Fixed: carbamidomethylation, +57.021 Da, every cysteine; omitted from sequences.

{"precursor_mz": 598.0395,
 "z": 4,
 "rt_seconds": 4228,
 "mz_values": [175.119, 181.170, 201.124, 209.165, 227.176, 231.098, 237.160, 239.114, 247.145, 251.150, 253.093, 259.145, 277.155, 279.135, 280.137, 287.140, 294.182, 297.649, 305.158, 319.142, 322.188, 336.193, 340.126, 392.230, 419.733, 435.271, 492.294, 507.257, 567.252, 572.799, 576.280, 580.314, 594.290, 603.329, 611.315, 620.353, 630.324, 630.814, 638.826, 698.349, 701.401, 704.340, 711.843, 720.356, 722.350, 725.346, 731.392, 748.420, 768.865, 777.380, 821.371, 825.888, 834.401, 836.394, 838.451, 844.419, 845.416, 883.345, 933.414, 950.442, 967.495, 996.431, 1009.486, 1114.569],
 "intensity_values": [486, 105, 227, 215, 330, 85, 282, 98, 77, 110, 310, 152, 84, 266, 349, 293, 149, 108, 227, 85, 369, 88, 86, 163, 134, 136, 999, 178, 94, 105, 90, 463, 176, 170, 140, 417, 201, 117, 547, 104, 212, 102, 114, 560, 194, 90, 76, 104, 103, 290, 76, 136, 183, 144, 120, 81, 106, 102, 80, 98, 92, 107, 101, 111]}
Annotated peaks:
ion	m/z
y(1)	175.119
y(2)	322.188
y(3)	435.271
y(4)	492.294
y(5)	620.353
y(6)	748.420
y(10)++	638.826
y(11)++	720.356
y(12)++	777.380
y(13)++	834.401
b(3)	392.230
b(4)	507.257
b(5)	594.290
b(5)++	297.649
b(6)	722.350
b(7)	836.394
b(8)	950.442
b(13)++	821.371
y(5)-NH3	603.329
y(6)-NH3	731.392
y(9)-NH3++	572.799
y(11)-NH3++	711.843
y(12)-NH3++	768.865
y(13)-NH3++	825.888
b(2)-H2O	237.160
b(5)-H2O	576.280
b(6)-H2O	704.340
b(8)-NH3	933.414
a(2)	227.176
int. IH	251.150
int. HD	253.093
int. HDS	340.126
Potential peptides:
1. (fo)-IIHDSQNNYDREQQQGLFR, probability 90%
Formula: C101H153N33O35
Theoretical neutral mass: 2388.1207 Da
Precursor mass error: +3.4 ppm
Source protein: Vitellogenin (A0A8R2M827)
Location: 156-174
Neutral mass: 2388.129 Da

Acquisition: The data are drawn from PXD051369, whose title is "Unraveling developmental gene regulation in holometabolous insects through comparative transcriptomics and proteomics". The analysed material came from Bombyx mori. Experimental condition: material: whole animal; time: egg, freshly laid (white); stage: egg. The digest was prepared with trypsin. Fragmentation by HCD; spectra measured on Orbitrap Exploris 480.